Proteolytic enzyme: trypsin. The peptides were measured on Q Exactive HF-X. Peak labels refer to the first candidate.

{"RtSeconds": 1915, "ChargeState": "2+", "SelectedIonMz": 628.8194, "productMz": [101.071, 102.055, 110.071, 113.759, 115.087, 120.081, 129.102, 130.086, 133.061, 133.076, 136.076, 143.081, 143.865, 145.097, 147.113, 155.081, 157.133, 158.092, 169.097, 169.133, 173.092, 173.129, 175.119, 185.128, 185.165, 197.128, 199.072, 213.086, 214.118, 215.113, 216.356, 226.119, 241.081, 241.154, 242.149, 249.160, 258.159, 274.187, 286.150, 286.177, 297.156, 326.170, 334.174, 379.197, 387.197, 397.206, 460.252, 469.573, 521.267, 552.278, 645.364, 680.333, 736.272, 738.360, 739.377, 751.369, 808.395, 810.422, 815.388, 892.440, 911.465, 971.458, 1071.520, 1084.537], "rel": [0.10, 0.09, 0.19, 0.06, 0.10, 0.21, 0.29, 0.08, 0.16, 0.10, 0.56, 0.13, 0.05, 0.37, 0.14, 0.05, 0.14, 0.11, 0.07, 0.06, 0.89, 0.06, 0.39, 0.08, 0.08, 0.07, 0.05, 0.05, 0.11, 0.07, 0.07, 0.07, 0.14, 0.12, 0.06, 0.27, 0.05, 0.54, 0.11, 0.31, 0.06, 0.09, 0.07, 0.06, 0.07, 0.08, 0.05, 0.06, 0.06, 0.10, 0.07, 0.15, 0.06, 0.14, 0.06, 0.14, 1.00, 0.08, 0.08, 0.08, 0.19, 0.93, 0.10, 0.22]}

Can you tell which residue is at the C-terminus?
Arginine, written R.

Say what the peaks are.
101.071 (imm. Q), 136.076 (imm. Y), 145.097 (a2), 155.081 (b2-H2O), 157.133 (int AL-CO), 158.092 (y1-NH3), 173.092 (b2), 175.119 (y1), 185.128 (int AL), 274.187 (y2), 286.177 (b3), 334.174 (int LYG), 552.278 (y4), 680.333 (y5), 751.369 (y6), 808.395 (y7), 971.458 (y8), 1084.537 (y9)

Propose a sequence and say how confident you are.
1. TALYGAQYDVR (99%)

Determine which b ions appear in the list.
b2 and b3.

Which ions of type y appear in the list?
y1, y2, y4, y5, y6, y7, y8 and y9.

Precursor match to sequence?
Calculated m/z 628.8171 implies an error of +3.6 ppm.